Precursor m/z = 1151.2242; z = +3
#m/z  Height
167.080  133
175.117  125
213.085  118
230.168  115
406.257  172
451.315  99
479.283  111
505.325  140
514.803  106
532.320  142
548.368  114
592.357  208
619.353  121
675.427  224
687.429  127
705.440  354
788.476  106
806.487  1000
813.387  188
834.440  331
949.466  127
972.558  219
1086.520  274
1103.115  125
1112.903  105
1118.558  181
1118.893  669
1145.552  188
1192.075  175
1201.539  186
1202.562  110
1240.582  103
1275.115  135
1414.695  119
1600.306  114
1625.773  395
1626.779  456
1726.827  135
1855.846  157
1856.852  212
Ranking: {"[+304.2071]-TVSLTPS[+79.9663]PTTQVETPDLVDHDNTSPLFR": 0.90}
Mods: a TMTpro tag on the N-terminus and phosphorylation on S7
Calculated mass: 3450.6881 Da
Intensity explained: 77%
Bonds covered: 15 of 27
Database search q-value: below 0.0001
Species: Homo sapiens
Precursor neutral mass: 3450.651 Da
Order not shown by the fragments: P6-V12, P15-V18, N22-T23, P25-F27
Peak assignments:
y1	175.117
int(PD)	213.085
b1	406.257
b2	505.325
y4	532.320
b3	592.357
y5	619.353
b4-H2O	687.429
b4	705.440
b5-H2O	788.476
b5	806.487
y14++	813.387
y7	834.440
y8	949.466
b7-H3PO4	972.558
y9	1086.520
precursor-H3PO4+++	1118.558
precursor-H3PO4+++ isotope	1118.893
precursor-NH3+++	1145.552
y10	1201.539
y14	1625.773
y14 isotope	1626.779
y15	1726.827
y16	1855.846
y16 isotope	1856.852

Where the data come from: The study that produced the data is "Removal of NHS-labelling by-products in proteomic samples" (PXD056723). The study covers Homo sapiens and Bos taurus. Experimental condition: strain: Expi293; material: cell line tryptic peptides; treatment: pooled quench conditions; extract: phosphopeptide enriched (Zr IMAC); pooled channels: Tris, hydroxylamine, methylamine quench. Enzyme: trypsin. Fragmentation by HCD; spectra measured on Orbitrap Ascend.